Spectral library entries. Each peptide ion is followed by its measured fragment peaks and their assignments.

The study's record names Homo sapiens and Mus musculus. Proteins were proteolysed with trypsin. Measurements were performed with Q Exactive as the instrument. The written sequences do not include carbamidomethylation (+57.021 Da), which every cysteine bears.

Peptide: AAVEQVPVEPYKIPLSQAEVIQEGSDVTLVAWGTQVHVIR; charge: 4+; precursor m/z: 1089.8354
(129.102 21%)
(169.133 17%) "int(VP-CO)"
(175.119 37%) "y1"
(197.128 34%) "int(VP)"
(228.134 12%) "int(QV)"
(229.118 33%) "int(VE)"
(240.097 16%) "int(EQ-H2O)"
(242.149 59%) "b3"
(258.108 39%) "int(EQ)"
(288.202 23%) "y2"
(300.155 15%) "int(AVE)"
(326.169 35%) "int(PVE)"
(339.166 14%) "int(VEQ-H2O)"
(341.217 15%) "int(VIQ)"
(353.181 28%) "b4-H2O"
(357.175 47%) "int(VEQ)"
(371.191 41%) "b4"
(387.271 17%) "y3"
(389.218 29%) "int(PYK)"
(410.200 17%)
(425.238 13%) "int(VPVE)"
(428.211 17%) "int(AVEQ)"
(452.248 28%)
(470.260 14%) "int(EVIQ)"
(481.237 18%) "b5-H2O"
(482.229 14%)
(499.248 82%) "b5"
(502.302 17%) "int(PYKI)"
(524.329 41%) "y4"
(527.285 14%)
(553.298 30%)
(570.324 28%) "a6"
(580.308 12%) "b6-H2O"
(581.292 26%) "b6-NH3"
(598.318 100%) "b6"
(623.399 16%) "y5"
(626.313 15%) "int(PLSQAE)"
(714.379 24%) "int(PVEPYK)"
(725.379 15%)
(726.891 15%)
(727.390 18%)
(776.423 16%) "b8-H2O"
(809.451 20%) "b15-NH3 2+"
(827.465 41%)
(852.506 19%) "y7"
(909.524 85%) "y8"
(919.499 17%) "y17 2+"
(984.018 14%) "y18 2+"
(1039.546 18%)
(1040.025 15%)
(1048.048 14%) "y19 2+"
(1048.547 21%) "y19 2+ isotope"
(1095.602 77%) "y9"
(1104.590 26%) "y20 2+"
(1154.624 12%)
(1166.639 90%) "y10"
(1253.668 30%) "y34 3+"
(1265.708 44%) "y11"
(1378.784 18%) "y12"
(1424.786 20%) "b13"
(1425.760 14%)
(1452.767 15%) "p 3+"
(1466.776 18%) "y27 2+"
(1479.838 27%) "y13"
Confidence: almost certain

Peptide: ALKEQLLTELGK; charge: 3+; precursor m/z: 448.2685
(102.055 4%) "Imm-E"
(104.053 4%)
(110.071 3%)
(115.021 4%)
(120.081 8%)
(123.988 8%)
(125.984 5%)
(129.102 31%) "y1-H2O"
(130.086 6%) "y1-NH3"
(136.075 8%)
(143.118 3%)
(147.113 9%) "y1"
(149.023 19%)
(157.133 16%) "a2"
(160.042 5%)
(168.037 3%)
(175.119 5%)
(176.019 6%)
(178.053 67%)
(180.048 14%)
(185.129 6%) "b2"
(186.123 3%) "y2-H2O"
(192.014 3%)
(192.999 3%)
(197.128 4%)
(199.180 3%)
(203.102 3%)
(204.134 18%) "y2"
(210.025 100%)
(211.008 3%)
(212.020 83%)
(212.038 4%)
(215.138 3%)
(231.096 9%)
(235.009 3%)
(237.005 3%)
(240.134 3%)
(253.019 5%)
(255.014 5%)
(317.217 21%) "y3"
(319.696 4%)
(322.187 5%) "y6-NH3 2+"
(326.171 3%) "int(LTE-H2O)"
(328.211 3%)
(344.181 3%) "int(LTE)"
(360.028 6%)
(361.025 15%)
(362.026 25%)
(363.023 10%)
(424.254 4%) "b4-H2O"
(427.990 7%)
(428.250 5%) "y4-H2O"
(432.086 3%)
(441.978 3%)
(446.260 5%) "y4"
(499.286 4%) "int(LKEQ)"
(547.307 28%) "y5"
(552.312 3%) "b5-H2O"
(570.323 10%) "b5"
(580.339 3%)
(660.391 11%) "y6"
(683.406 9%) "b6"
(726.348 3%)
(766.368 3%)
Confidence: almost certain

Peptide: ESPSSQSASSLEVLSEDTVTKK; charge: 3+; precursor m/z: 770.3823
(102.055 21%) "a1"
(115.021 15%)
(120.081 8%)
(126.055 14%)
(129.102 22%) "y1-H2O"
(143.117 7%)
(145.032 15%)
(147.113 15%) "y1"
(157.097 21%)
(160.042 35%)
(167.081 8%)
(171.076 21%)
(173.942 14%)
(175.118 14%)
(176.019 17%)
(178.053 74%)
(185.092 26%)
(185.165 15%)
(189.086 22%) "a2"
(192.014 7%)
(199.071 18%) "b2-H2O"
(201.123 16%)
(210.025 100%)
(215.952 34%)
(216.098 13%)
(217.082 8%) "b2"
(220.063 56%)
(220.925 8%)
(252.035 28%)
(254.113 7%)
(273.941 8%)
(274.948 15%)
(278.113 8%)
(305.914 7%)
(307.925 9%)
(332.934 7%)
(333.962 17%)
(349.032 14%)
(349.938 42%)
(365.933 58%)
(376.255 18%) "y3"
(433.763 24%)
(510.779 15%) "y9 2+"
(576.369 15%) "y5"
(631.329 8%)
(698.355 36%) "y20 3+"
(698.692 53%) "y20 3+ isotope"
(707.010 8%)
(765.360 21%)
(820.434 15%) "y7"
(847.451 31%) "y16 2+"
(866.517 8%)
(893.453 16%)
(907.470 75%) "y8"
(954.992 24%) "y18 2+"
(974.436 25%)
(984.968 16%)
(998.501 17%) "y19 2+"
(1020.552 42%) "y9"
(1024.474 8%)
(1047.520 17%)
(1073.504 9%) "b21-NH3 2+"
(1119.624 25%) "y10"
(1248.663 19%) "y11"
Confidence: almost certain

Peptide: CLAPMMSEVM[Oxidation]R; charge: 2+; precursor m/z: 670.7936
(101.071 3%)
(102.055 7%) "Imm-E"
(120.081 4%)
(129.102 8%)
(133.043 11%) "a1"
(136.075 9%)
(141.102 5%) "int(AP-CO)"
(153.102 5%)
(155.118 6%)
(160.042 5%)
(169.097 6%) "int(AP)"
(175.118 9%) "y1"
(178.053 36%)
(179.039 5%)
(179.054 5%)
(183.112 10%)
(186.124 3%)
(192.014 4%)
(201.105 11%) "int(PM-CO)"
(210.025 45%)
(212.020 13%)
(214.117 5%)
(229.100 14%) "int(PM)"
(240.095 3%)
(246.126 100%) "a2"
(252.035 19%)
(254.032 8%)
(262.084 6%)
(274.121 67%) "b2"
(314.097 5%)
(328.131 3%)
(332.108 3%)
(345.158 60%) "b3"
(359.027 9%)
(360.028 10%)
(361.025 12%)
(369.199 4%)
(421.225 3%) "y3"
(427.004 4%)
(429.002 4%)
(466.719 7%) "y8-CH4SO 2+"
(484.223 4%)
(498.718 26%) "y8 2+"
(534.237 3%) "y9 2+"
(573.294 4%) "y5-CH4SO"
(597.313 5%)
(604.998 4%)
(621.300 4%)
(637.298 9%) "y5"
(666.300 6%)
(704.341 6%) "y6-CH4SO"
(752.338 4%)
(758.437 6%)
(768.336 10%) "y6"
(781.329 10%)
(829.468 4%)
(835.376 7%) "y7-CH4SO"
(841.440 4%)
(880.398 7%)
(899.375 7%) "y7"
(932.430 70%) "y8-CH4SO"
(996.429 46%) "y8"
(1003.466 23%) "y9-CH4SO"
(1067.464 15%) "y9"
Confidence: highly likely
Lower-ranked matches: CLAPMM[Oxidation]SEVMR (less likely)